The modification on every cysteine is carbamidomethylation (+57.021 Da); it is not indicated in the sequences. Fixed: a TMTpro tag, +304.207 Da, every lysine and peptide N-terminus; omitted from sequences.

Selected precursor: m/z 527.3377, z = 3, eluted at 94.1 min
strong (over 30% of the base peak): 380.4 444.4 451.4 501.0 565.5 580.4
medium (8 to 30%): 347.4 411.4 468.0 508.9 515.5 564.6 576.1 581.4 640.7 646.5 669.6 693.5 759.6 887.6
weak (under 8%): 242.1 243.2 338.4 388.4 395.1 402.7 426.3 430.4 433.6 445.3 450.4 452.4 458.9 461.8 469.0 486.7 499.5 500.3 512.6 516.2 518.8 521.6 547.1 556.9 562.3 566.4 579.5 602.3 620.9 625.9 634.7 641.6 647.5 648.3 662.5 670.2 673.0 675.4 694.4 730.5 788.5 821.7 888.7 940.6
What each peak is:
* 451.4 = y1
* 580.4 = y2
* 693.5 = y3
* 347.4 = y3^2
* 821.7 = y4
* 411.4 = y4^2
* 468.0 = y5^2
* 646.5 = b3
* 759.6 = b4
* 380.4 = b4^2
* 887.6 = b5
* 444.4 = b5^2
* 501.0 = b6^2
* 565.5 = b7^2
* 452.4 = y1 13C
* 581.4 = y2 13C
* 647.5 = b3 13C
* 694.4 = y3 13C
* 888.7 = b5 13C
Best candidate: EIVLQLEK (0.99)
Formula: C60[13C]14H128N12[15N]4O20; Monoisotopic mass: 1578.9842 Da; Error: +4.5 ppm; Explained intensity: 70%; Cleavages seen: 5 of 7; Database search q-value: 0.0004; Source protein: Centromere protein H (CENPH, Q9H3R5); Residues: 235-242; Residues whose order the peaks leave open: E1-V3

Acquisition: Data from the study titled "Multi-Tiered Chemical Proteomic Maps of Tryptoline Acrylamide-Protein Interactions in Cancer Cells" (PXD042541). The sample derives from Homo sapiens. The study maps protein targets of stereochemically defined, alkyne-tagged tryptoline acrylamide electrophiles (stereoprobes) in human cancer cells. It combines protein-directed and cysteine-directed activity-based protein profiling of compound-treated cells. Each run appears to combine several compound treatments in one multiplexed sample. Sample details: strain: Ramos; material: cells. Cleaved with trypsin. Method used for fragmentation: CID. Low-resolution MS/MS; allow 0.5 m/z on fragment masses.